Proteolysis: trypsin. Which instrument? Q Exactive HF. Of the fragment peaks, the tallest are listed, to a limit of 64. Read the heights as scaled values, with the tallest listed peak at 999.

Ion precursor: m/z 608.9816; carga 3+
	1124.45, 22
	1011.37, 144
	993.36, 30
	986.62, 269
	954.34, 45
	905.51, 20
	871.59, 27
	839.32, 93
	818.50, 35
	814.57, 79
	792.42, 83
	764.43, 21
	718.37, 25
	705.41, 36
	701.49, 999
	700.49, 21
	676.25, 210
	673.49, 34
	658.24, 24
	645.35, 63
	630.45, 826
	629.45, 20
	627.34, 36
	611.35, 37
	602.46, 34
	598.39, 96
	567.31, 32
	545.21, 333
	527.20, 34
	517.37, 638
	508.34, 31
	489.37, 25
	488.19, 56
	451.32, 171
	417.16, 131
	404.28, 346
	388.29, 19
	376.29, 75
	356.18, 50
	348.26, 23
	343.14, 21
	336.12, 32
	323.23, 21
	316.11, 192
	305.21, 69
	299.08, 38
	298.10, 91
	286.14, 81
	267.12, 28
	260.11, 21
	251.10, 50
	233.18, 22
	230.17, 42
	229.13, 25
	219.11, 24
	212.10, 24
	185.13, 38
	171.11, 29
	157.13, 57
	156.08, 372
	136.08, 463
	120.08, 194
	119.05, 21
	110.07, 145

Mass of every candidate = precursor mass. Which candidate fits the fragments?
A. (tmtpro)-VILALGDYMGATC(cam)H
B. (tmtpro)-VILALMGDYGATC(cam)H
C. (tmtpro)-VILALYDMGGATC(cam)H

It is A, (tmtpro)-VILALGDYMGATC(cam)H. b and y ions matched to peaks: 17 for A, 12 for B and 12 for C.

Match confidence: 99%
Interpreted peaks: 701.49 b4+; 630.45 b3+; 517.37 b2+; 136.08 imm. Y; 156.08 y1+; 404.28 b1+; 545.21 y5+; 986.62 b7+; 676.25 y6+; 316.11 y2+; 110.07 imm. H; 1011.37 y9+; 417.16 y3+; 839.32 y7+; 298.10 y2-H2O+; 286.14 int. LGD; 814.57 b5+; 376.29 a1+; 305.21 tag ion; 157.13 int. LA-CO; 488.19 y4+; 954.34 y8+; 185.13 int. LA; 602.46 a3+; 527.20 y5-H2O+; 673.49 a4+; 336.12 int. GDY; 993.36 y9-H2O+; 171.11 int. LG; 871.59 b6+; 489.37 a2+; 658.24 y6-H2O+; 1124.45 y10+; 260.11 int. MGA